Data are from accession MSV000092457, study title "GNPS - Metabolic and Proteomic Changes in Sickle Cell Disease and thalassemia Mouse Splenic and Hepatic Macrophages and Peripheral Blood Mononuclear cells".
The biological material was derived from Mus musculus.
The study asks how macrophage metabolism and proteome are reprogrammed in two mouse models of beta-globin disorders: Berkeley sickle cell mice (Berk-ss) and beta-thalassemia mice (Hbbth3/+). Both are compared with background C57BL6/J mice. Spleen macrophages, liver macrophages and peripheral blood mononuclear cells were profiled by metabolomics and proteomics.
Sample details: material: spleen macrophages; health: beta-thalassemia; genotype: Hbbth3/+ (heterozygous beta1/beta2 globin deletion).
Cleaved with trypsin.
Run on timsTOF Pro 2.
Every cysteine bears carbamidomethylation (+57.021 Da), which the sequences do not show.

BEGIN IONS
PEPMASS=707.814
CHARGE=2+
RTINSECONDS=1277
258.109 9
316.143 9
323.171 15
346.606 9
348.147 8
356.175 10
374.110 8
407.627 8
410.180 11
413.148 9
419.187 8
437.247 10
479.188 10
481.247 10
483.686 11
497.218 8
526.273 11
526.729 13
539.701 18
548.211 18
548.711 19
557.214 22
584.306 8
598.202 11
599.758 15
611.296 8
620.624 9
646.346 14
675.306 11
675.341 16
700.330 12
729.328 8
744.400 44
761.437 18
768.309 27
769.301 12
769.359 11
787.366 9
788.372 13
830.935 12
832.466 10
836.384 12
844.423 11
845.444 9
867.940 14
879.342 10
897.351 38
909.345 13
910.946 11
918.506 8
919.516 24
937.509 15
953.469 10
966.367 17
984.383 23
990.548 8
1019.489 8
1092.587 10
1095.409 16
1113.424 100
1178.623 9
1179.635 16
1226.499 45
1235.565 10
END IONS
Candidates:
- GENHCGIESEIVA	very strong, 99%
Intensity explained: 37%; Bonds covered: 6 of 12; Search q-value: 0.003; Measured neutral mass: 1413.613 Da; Peptide ends: one end was not made by the enzyme; Residues whose order the peaks leave open: G1-C5, G6-I7, V12-A13
Peak assignments: b9-H2O++ = 483.686, b10-H2O++ = 548.211, b10-H2O++ 13C = 548.711, b10++ = 557.214, b5+ = 598.202, b7+ = 768.309, b8-H2O+ = 879.342, b8+ = 897.351, b9-H2O+ = 966.367, b9+ = 984.383, b10-H2O+ = 1095.409, b10+ = 1113.424, b11+ = 1226.499